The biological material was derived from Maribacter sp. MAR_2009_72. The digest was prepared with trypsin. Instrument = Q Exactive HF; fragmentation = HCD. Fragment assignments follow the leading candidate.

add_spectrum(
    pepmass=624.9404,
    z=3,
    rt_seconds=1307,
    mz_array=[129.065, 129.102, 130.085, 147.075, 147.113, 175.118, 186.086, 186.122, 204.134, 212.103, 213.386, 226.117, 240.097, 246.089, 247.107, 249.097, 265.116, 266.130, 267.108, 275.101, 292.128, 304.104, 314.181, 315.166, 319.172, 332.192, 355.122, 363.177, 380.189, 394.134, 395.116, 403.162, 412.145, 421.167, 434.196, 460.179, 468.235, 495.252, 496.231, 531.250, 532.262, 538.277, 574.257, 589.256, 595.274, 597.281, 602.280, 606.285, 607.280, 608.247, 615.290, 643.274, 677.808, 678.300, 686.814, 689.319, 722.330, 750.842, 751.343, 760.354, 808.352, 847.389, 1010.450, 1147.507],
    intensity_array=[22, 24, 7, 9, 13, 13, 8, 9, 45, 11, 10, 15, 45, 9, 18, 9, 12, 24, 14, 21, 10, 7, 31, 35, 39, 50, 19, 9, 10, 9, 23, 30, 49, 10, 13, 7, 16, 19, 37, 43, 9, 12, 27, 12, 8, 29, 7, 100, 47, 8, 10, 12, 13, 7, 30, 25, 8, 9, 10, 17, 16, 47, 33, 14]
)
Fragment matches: [(175.118, "y1"), (319.172, "y3"), (434.196, "y4"), (531.250, "y5"), (266.130, "y5++"), (689.319, "y7"), (760.354, "y8"), (847.389, "y9"), (1010.450, "y10"), (1147.507, "y11"), (574.257, "y11++"), (686.814, "y13++"), (722.330, "y14++"), (750.842, "y15++"), (808.352, "y16++"), (677.808, "y13-H2O++"), (678.300, "y13-NH3++"), (240.097, "b2-H2O"), (355.122, "b3-H2O"), (412.145, "b4-H2O"), (226.117, "int(GAP)"), (363.177, "int(PQH)"), (751.343, "y15++ iso1")]
Putative peptide: EQDGAPQHYSAGTPDGSR
Estimated probability: 0.99
Formula: C76H113N25O31; Error: -2.2 ppm; Bonds covered: 13 of 17; Observed mass: 1871.799 Da